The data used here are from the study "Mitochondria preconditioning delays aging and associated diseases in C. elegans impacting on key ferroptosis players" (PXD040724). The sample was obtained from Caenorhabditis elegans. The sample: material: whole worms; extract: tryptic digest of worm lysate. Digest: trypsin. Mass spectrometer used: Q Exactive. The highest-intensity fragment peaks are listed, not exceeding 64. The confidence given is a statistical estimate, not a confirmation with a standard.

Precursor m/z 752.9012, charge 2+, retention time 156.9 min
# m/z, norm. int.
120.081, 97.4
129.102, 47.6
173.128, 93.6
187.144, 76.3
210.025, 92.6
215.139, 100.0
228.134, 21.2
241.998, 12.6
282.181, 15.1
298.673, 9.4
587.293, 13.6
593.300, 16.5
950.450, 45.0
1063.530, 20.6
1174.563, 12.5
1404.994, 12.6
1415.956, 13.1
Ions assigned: 593.300 [y5], 950.450 [y8], 1063.530 [y9], 215.139 [b2], 129.102 [y1-H2O], 1174.563 [y10-NH3], 587.293 [y10-H2O^2], 187.144 [a2], 228.134 [VQ internal]
Best hit: TLVQLDEILSDMK, fairly high, 90%
Modifications: none
Molecular formula: C65H113N15O23S
Mass error: +1.6 ppm
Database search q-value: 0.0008
Residues the ladder does not order: T1-L2, V3-Q4, D6-I8, L9-K13